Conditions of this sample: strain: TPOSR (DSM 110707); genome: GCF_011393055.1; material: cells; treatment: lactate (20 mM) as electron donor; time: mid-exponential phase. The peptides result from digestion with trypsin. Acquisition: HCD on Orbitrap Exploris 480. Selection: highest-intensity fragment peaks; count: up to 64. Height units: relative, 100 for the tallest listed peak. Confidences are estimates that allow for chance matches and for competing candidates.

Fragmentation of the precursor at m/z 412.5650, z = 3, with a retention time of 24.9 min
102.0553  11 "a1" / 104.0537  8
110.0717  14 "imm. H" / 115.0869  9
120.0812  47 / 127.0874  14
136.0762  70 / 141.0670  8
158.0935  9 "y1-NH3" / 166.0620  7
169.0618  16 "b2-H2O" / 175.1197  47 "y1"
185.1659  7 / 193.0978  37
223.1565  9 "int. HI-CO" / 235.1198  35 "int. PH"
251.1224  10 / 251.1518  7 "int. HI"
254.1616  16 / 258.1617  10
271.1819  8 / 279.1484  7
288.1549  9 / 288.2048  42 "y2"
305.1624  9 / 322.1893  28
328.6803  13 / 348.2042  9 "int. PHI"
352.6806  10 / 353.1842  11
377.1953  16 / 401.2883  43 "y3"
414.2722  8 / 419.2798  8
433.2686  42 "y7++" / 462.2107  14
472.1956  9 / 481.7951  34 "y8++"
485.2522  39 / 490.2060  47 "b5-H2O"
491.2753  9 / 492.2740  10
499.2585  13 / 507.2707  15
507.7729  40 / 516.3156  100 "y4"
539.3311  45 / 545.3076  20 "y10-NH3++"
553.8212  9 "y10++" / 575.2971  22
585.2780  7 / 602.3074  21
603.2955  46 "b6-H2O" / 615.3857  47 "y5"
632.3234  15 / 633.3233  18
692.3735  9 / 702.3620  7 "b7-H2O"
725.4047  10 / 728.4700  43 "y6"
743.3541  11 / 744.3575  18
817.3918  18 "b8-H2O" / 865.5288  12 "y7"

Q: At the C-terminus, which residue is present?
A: Residue: arginine (R).

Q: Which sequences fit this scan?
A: EGSPHIVDLIR
Probability: 99%

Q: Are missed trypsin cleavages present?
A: No site was missed.

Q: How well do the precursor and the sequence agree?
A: theoretical_mz=412.5629; error=+5.0 ppm.

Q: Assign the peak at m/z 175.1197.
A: m/z 175.1197 is due to y1, that is, the last residue (R), charge 1+.

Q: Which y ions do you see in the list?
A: y1, y2, y3, y4, y5, y6, y7, y8 and y10.